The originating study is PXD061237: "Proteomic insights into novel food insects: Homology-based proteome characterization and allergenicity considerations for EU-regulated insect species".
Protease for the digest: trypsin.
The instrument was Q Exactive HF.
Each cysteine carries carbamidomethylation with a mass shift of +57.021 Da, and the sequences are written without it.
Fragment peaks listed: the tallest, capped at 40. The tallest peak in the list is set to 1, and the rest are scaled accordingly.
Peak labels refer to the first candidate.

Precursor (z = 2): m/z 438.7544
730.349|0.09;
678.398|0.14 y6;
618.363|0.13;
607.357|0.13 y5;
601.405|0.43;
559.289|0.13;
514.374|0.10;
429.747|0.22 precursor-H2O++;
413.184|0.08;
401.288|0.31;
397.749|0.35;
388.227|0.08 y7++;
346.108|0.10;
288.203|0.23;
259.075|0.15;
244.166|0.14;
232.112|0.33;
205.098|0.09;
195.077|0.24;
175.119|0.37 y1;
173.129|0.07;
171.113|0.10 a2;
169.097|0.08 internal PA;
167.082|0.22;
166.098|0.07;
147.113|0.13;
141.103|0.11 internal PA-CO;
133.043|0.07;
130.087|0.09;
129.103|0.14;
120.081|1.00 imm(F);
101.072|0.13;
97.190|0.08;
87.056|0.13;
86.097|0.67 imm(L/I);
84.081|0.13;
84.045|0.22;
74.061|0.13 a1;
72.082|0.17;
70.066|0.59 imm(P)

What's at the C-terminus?
Residue: arginine (R).

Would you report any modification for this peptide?
No, none to report.

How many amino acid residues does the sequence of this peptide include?
Its length is 8 residues.

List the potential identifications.
#1 TPATIAFR, probability 98%

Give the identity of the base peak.
m/z: 120.081 | Ion: imm(F) | Description: the immonium ion of phenylalanine